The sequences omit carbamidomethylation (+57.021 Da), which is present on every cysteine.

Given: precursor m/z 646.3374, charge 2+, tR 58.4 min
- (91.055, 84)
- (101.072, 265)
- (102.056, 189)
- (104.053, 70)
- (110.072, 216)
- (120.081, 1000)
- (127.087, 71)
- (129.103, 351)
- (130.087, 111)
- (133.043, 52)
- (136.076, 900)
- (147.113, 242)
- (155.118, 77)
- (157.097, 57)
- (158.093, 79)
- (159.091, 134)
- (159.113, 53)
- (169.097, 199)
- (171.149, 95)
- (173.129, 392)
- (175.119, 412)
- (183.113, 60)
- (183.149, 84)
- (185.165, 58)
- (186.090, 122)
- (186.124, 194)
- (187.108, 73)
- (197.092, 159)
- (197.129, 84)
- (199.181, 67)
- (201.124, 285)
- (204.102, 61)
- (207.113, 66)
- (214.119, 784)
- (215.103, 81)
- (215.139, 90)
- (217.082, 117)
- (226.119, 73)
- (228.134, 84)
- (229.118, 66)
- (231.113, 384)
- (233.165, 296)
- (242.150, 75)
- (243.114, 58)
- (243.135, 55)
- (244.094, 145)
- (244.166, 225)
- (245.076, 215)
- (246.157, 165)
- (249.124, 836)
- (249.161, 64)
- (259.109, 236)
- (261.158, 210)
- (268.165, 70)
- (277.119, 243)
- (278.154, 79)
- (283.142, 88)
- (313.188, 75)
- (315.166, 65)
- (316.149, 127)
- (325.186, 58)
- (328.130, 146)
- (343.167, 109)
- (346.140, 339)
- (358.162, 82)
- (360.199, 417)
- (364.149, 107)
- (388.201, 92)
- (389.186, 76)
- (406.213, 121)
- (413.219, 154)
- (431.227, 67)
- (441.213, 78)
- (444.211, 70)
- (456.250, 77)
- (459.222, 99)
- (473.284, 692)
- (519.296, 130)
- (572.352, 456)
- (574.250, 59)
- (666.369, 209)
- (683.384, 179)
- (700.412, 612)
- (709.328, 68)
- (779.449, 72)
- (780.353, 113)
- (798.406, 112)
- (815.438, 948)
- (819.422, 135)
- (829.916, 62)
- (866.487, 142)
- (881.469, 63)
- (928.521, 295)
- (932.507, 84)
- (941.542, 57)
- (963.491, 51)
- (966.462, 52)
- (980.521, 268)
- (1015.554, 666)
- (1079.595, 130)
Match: EFSLDQVINAR, 99%
Mods: none
Monoisotopic mass: 1290.6568 Da
Error: +2.7 ppm
Cleavages seen: 9 of 10
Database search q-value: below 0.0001
Measured neutral mass: 1290.660 Da
Peak assignments: 101.072: imm. Q | 102.056: a(1) | 120.081: imm. F | 158.093: y(1)-NH3 | 173.129: int. SL-CO | 175.119: y(1) | 183.113: int. SL-H2O | 201.124: int. SL | 228.134: int. QV | 229.118: int. LD | 244.094: int. DQ | 246.157: y(2) | 249.124: a(2) | 259.109: b(2)-H2O | 277.119: b(2) | 316.149: int. SLD | 346.140: b(3)-H2O | 360.199: y(3) | 364.149: b(3) | 444.211: int. SLDQ | 459.222: b(4)-H2O | 473.284: y(4) | 572.352: y(5) | 574.250: b(5)-H2O | 683.384: y(6)-NH3 | 700.412: y(6) | 798.406: y(7)-NH3 | 815.438: y(7) | 928.521: y(8) | 1015.554: y(9)

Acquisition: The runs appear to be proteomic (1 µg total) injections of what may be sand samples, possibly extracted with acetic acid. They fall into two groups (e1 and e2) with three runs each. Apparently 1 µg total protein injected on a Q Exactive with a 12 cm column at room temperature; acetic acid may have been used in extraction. Digested with trypsin. Fragmentation by HCD.